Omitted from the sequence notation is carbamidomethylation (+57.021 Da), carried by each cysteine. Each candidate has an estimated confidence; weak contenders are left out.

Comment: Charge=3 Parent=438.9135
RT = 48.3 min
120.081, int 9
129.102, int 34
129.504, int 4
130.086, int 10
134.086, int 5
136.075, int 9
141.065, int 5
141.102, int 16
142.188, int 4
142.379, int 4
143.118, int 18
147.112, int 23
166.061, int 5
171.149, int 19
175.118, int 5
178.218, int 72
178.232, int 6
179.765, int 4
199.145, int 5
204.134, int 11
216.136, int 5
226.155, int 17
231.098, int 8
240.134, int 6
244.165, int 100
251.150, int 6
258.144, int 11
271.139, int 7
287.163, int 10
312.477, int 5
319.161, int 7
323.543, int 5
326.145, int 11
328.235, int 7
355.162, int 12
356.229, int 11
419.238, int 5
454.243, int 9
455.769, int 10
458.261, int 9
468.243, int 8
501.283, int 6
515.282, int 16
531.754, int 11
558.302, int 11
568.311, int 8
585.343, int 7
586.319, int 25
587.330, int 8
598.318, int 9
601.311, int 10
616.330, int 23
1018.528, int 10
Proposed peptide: K(gg)LTELGTVDPK (confidence 0.98)
Modified residues: a diglycine remnant of ubiquitin on K1
Calculated mass: 1313.7191 Da
Mass error: -0.3 ppm
Matched intensity: 43%
Bonds covered: 6 of 10
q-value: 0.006
Explained peaks:
y1 +K	147.112
y2 +P	244.165
y4 +VD	458.261
y6 +GT	616.330
b2 +K(gg)L	356.229
b4 +TE	586.319
y1-H2O	129.102
y1-NH3	130.086
y2-H2O	226.155
y6-H2O	598.318
b4-H2O	568.311
a2	328.235
internal GTV-H2O	240.134
internal GTV	258.144

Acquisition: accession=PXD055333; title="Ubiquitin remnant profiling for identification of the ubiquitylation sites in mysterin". Sample origin: Homo sapiens. The sample: strain: HEK293T; material: cells; genotype: mysterin RING finger mutant (H4014N) overexpression; extract: K-ε-GG ubiquitin remnant peptide enrichment. Peptides were generated by digestion with trypsin. The instrument was Orbitrap Fusion Lumos, and the fragmentation method was HCD.